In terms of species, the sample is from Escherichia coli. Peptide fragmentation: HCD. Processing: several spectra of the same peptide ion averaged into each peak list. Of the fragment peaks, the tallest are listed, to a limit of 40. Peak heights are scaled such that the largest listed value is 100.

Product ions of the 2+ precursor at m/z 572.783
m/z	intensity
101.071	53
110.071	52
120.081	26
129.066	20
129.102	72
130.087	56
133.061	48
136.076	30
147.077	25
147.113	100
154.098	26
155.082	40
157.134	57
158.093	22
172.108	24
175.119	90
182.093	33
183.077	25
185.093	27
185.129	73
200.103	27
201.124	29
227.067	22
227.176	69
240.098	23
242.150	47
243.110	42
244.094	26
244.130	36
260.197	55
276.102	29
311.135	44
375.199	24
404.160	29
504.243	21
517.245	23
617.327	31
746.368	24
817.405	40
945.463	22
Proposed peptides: {"QAQAEIEAER": "99%"}
Modified residues: none
Backbone bonds with an ion: 7 of 9
Taxon: Escherichia coli
Order not fixed by the main ion series: Q1-A2, A8-E9
Peak identities:
ion	m/z
y1	175.119
a1	101.071
b3-NH3	311.135
y7	817.405
b2-H2O	182.093
y5	617.327
b2	200.103
b2-NH3	183.077
y6	746.368
a2	172.108
y3	375.199
y8	945.463
y1-NH3	158.093
y4	504.243